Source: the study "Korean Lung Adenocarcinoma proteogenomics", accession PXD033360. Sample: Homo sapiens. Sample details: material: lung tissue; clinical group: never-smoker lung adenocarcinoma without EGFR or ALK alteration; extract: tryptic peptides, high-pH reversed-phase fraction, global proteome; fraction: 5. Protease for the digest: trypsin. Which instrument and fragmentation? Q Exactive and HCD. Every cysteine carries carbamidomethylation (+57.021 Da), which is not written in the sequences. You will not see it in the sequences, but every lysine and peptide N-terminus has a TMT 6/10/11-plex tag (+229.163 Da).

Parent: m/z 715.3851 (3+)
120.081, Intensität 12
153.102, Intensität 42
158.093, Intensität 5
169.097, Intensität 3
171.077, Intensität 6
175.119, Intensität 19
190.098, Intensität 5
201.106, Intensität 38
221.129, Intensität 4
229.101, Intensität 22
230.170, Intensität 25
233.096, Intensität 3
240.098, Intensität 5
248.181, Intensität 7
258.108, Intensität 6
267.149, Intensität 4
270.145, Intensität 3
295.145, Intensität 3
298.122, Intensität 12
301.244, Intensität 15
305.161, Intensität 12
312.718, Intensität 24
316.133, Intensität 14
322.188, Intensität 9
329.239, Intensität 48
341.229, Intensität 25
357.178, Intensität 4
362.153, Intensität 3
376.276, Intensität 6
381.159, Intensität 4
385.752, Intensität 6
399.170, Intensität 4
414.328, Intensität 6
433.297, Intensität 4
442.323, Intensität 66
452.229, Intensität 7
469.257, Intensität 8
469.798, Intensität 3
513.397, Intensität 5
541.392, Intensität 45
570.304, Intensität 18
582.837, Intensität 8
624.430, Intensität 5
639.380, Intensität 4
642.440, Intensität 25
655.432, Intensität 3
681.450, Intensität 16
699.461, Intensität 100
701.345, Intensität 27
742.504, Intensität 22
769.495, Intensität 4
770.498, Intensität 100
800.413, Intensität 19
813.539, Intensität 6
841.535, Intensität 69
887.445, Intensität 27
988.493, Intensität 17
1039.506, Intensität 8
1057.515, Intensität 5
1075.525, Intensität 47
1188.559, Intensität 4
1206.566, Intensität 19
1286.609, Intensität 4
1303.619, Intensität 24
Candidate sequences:
1. VIVTGAAPMSTSVMTFFR [0.99]
Formula: C94[13C]4H159N22[15N]O26S2
Monoisotopic mass: 2143.1373 Da
Error: -1.8 ppm
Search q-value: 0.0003
From protein: Long-chain-fatty-acid--CoA ligase 5 (ACSL5, Q9ULC5)
Taxon: Homo sapiens
Residues the ladder does not order: none
Ion assignments:
120.081, Intensität 12 F immonium
153.102, Intensität 42 ?
158.093, Intensität 5 y1-NH3
169.097, Intensität 3 int AP
171.077, Intensität 6 ?
175.119, Intensität 19 y1
190.098, Intensität 5 ?
201.106, Intensität 38 int PM-CO
221.129, Intensität 4 ?
229.101, Intensität 22 int PM
230.170, Intensität 25 intact tag
233.096, Intensität 3 int MT
240.098, Intensität 5 ?
248.181, Intensität 7 ?
258.108, Intensität 6 ?
267.149, Intensität 4 int FF-CO
270.145, Intensität 3 ?
295.145, Intensität 3 int FF
298.122, Intensität 12 int PMS-H2O
301.244, Intensität 15 a1
305.161, Intensität 12 y2-NH3
312.718, Intensität 24 ?
316.133, Intensität 14 int PMS
322.188, Intensität 9 y2
329.239, Intensität 48 b1
341.229, Intensität 25 ?
357.178, Intensität 4 ?
362.153, Intensität 3 ?
376.276, Intensität 6 ?
381.159, Intensität 4 ?
385.752, Intensität 6 ?
399.170, Intensität 4 ?
414.328, Intensität 6 a2
433.297, Intensität 4 ?
442.323, Intensität 66 b2
452.229, Intensität 7 y3-NH3
469.257, Intensität 8 y3
469.798, Intensität 3 ?
513.397, Intensität 5 a3
541.392, Intensität 45 b3
570.304, Intensität 18 y4
582.837, Intensität 8 ?
624.430, Intensität 5 b4-H2O
639.380, Intensität 4 ?
642.440, Intensität 25 b4
655.432, Intensität 3 ?
681.450, Intensität 16 b5-H2O
699.461, Intensität 100 b5
701.345, Intensität 27 y5
742.504, Intensität 22 a6
769.495, Intensität 4 ?
770.498, Intensität 100 b6
800.413, Intensität 19 y6
813.539, Intensität 6 a7
841.535, Intensität 69 b7
887.445, Intensität 27 y7
988.493, Intensität 17 y8
1039.506, Intensität 8 ?
1057.515, Intensität 5 y9-H2O
1075.525, Intensität 47 y9
1188.559, Intensität 4 y10-H2O
1206.566, Intensität 19 y10
1286.609, Intensität 4 ?
1303.619, Intensität 24 y11